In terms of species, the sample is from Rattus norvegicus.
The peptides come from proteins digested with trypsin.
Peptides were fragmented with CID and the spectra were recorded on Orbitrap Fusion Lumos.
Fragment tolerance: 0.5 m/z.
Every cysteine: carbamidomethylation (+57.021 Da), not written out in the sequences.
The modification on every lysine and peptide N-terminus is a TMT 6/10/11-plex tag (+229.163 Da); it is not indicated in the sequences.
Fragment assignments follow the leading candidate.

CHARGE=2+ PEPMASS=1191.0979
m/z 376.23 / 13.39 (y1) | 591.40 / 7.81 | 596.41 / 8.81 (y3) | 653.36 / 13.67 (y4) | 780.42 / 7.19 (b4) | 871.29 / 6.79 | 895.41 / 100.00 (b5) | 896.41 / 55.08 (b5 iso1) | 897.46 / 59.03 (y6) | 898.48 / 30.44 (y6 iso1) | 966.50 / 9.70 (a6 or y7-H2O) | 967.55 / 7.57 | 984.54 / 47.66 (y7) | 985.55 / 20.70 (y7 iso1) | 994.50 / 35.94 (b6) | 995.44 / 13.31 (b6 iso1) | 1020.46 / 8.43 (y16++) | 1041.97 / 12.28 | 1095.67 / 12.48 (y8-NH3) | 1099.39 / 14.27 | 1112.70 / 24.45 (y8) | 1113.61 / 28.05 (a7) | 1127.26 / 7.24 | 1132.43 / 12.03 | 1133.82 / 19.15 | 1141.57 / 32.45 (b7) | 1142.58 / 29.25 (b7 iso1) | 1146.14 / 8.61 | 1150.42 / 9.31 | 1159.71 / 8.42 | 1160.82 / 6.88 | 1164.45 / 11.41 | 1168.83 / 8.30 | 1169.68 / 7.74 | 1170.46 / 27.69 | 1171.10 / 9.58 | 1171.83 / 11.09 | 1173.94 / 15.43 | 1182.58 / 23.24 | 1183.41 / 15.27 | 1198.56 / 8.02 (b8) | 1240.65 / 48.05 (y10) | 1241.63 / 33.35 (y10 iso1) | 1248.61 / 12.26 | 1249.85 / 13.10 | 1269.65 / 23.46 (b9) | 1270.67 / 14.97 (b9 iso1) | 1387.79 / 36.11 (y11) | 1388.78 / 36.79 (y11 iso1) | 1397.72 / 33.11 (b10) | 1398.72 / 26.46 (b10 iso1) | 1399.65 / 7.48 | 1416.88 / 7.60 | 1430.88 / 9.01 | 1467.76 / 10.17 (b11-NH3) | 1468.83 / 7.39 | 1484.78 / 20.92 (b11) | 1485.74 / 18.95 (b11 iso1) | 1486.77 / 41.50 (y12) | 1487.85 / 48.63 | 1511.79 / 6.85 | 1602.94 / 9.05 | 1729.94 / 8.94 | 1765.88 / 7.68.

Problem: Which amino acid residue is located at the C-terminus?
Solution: Residue: lysine (K).

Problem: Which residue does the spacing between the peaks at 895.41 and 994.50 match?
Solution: They sit 99.09 apart, and that matches valine (V) (residue mass 99.07).

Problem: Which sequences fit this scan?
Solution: INCYDVFGAQSPFGGYK (secure)